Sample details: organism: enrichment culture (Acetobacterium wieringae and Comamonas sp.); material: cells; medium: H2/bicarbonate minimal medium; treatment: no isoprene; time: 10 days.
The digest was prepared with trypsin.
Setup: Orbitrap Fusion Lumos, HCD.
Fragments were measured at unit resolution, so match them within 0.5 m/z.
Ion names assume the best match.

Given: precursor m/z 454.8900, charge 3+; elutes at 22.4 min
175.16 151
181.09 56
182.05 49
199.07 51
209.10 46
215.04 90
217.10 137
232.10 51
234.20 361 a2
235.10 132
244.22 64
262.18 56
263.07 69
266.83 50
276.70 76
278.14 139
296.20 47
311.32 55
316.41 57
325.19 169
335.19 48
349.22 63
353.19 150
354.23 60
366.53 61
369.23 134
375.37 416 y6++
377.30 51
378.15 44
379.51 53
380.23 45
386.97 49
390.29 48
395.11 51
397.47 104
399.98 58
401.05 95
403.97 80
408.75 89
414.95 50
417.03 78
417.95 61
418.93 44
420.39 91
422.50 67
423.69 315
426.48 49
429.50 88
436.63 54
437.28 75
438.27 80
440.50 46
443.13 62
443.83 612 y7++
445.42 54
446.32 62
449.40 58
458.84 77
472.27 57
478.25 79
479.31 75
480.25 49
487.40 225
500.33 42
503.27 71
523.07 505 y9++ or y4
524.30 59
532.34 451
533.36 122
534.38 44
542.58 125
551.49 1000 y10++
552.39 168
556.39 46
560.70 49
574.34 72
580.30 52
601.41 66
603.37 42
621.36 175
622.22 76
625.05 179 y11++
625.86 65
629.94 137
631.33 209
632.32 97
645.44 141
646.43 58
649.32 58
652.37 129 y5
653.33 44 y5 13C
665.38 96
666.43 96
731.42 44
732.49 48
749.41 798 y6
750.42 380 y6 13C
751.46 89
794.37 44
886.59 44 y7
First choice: NFGSAHPEGYRK, 99%
Monoisotopic mass: 1361.6476 Da | Mass error: +0.4 ppm | Bonds covered: 5 of 11 | Neutral mass: 1361.648 Da | Order not shown by the fragments: G3-A5, E8-K12